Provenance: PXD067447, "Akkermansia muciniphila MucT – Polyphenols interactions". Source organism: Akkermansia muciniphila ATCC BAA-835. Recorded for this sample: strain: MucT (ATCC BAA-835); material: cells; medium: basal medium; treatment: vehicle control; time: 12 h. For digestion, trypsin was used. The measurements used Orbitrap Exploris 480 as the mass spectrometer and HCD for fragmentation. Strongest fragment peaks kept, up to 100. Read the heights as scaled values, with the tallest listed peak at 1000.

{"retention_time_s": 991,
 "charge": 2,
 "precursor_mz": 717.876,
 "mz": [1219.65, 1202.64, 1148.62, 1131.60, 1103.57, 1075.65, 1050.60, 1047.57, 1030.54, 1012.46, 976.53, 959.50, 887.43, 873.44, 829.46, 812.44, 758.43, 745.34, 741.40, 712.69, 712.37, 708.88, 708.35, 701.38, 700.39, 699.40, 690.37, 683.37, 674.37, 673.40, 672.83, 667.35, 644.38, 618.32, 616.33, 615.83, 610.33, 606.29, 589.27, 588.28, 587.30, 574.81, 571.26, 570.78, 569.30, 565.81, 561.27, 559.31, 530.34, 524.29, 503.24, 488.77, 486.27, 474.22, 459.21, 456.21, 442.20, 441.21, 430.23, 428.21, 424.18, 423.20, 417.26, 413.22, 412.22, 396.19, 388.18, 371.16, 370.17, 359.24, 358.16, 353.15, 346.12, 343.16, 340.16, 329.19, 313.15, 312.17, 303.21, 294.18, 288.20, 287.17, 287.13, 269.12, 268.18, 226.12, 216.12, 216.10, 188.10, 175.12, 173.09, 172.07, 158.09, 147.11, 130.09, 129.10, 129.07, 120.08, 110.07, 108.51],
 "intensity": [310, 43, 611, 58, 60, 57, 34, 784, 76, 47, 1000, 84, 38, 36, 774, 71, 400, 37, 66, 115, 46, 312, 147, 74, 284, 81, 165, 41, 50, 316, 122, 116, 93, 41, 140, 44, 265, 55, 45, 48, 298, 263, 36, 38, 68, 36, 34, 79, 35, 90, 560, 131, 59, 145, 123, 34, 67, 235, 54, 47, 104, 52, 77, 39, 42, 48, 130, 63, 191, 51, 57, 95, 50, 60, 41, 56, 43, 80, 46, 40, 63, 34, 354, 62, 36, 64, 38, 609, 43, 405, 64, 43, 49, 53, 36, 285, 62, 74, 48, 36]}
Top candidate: TNATAFANNLNKR
Chance of being right: 99%
Chemical formula: C60H99N21O20; Cleavages seen: 12 of 12; Protein match: Phage major capsid protein (Amuc_1338, B2UKN9); Location: 100-112; Order not fixed by the main ion series: none
Ions assigned:
175.12	y1
303.21	y2
417.26	y3
530.34	y4
644.38	y5
758.43	y6
829.46	y7
976.53	y8
488.77	y8++
1047.57	y9
524.29	y9++
1148.62	y10
574.81	y10++
1219.65	y11
610.33	y11++
667.35	y12++
216.10	b2
287.13	b3
388.18	b4
606.29	b6
158.09	y1-NH3
741.40	y6-NH3
812.44	y7-NH3
959.50	y8-NH3
1030.54	y9-NH3
1131.60	y10-NH3
565.81	y10-H2O++
1202.64	y11-NH3
269.12	b3-H2O
370.17	b4-H2O
371.16	b4-NH3
441.21	b5-H2O
588.28	b6-H2O
188.10	a2
173.09	int AT
413.22	int ANNL
120.08	Imm-F